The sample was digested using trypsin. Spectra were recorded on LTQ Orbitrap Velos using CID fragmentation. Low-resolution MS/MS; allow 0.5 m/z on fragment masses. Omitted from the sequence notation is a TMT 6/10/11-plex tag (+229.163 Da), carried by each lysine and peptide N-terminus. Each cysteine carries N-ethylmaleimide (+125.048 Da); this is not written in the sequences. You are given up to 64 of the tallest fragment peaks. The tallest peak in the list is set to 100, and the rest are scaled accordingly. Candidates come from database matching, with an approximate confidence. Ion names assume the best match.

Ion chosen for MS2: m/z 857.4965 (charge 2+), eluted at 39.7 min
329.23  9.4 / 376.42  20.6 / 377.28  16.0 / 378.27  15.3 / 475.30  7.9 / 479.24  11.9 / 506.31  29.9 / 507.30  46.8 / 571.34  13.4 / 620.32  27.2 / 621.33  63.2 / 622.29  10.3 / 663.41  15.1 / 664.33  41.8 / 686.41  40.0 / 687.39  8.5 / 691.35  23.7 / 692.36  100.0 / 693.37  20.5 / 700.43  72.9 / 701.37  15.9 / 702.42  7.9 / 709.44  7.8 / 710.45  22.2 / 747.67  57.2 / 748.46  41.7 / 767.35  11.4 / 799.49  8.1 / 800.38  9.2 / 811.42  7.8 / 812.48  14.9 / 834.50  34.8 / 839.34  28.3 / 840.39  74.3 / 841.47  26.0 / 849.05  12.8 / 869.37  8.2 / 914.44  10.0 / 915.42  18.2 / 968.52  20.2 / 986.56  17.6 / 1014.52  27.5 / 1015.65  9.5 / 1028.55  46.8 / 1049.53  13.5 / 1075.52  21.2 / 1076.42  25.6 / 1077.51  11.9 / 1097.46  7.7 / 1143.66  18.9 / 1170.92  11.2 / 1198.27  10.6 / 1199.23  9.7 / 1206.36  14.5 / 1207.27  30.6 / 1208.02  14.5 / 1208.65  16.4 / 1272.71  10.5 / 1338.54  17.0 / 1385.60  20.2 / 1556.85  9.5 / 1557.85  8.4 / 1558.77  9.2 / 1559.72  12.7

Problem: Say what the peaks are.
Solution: 475.30 y2, 700.43 y4, 799.49 y5, 914.44 y6, 1028.55 y7, 1143.66 y8, 1272.71 y9, 1385.60 y10, 329.23 b1, 571.34 b3, 686.41 b4, 800.38 b5, 915.42 b6, 1014.52 b7, 986.56 a7, 687.39 b4 M+1, 701.37 y4 M+1, 1015.65 b7 M+1

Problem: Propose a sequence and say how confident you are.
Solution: VLEDNS[Formyl]VPQVK - 90%

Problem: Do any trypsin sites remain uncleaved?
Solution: It has none.

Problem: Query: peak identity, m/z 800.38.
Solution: The ion at m/z 800.38 is b5, corresponding to the first 5 residues (VLEDN), charge 1+.